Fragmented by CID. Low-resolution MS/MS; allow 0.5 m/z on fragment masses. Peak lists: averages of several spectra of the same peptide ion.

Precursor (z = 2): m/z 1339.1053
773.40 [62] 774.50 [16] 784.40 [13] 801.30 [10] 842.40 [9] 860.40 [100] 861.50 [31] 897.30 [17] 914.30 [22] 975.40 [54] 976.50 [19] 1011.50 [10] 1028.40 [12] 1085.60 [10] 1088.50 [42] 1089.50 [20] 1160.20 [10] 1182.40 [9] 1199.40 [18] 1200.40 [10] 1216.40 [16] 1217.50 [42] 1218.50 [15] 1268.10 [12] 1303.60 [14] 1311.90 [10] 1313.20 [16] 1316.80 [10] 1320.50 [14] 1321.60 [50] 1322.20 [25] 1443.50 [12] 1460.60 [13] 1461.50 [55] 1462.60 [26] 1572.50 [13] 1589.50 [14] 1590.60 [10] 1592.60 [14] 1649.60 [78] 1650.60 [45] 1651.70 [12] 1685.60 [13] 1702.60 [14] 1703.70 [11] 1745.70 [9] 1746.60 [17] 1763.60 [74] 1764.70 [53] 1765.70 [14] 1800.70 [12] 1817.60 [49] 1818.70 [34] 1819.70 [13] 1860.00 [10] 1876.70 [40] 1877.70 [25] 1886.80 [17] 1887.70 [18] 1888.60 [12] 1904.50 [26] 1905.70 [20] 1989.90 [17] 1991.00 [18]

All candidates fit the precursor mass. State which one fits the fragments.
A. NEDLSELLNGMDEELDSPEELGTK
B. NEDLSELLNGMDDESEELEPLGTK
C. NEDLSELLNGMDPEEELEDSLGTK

A. Ion types: b and y; matched: 22 for A, 13 for B and 13 for C.

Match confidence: 0.99
Marked peaks:
773.40  y7
774.50  y7 isotope
801.30  b7
842.40  y8-H2O
860.40  y8
861.50  y8 isotope
897.30  b8-NH3
914.30  b8
975.40  y9
976.50  y9 isotope
1028.40  b9
1088.50  y10
1089.50  y10 isotope
1160.20  y21++
1199.40  b11-NH3
1216.40  b11
1217.50  y11
1218.50  y11 isotope
1443.50  b13-NH3 or y13-H2O
1460.60  b13
1461.50  y13
1462.60  y13 isotope
1572.50  b14-NH3
1589.50  b14
1590.60  b14 isotope
1592.60  y14
1649.60  y15
1650.60  y15 isotope
1685.60  b15-NH3
1702.60  b15
1703.70  b15 isotope
1746.60  y16-NH3
1763.60  y16
1764.70  y16 isotope
1800.70  b16-NH3
1817.60  b16
1818.70  b16 isotope
1876.70  y17
1877.70  y17 isotope
1989.90  y18
1991.00  y18 isotope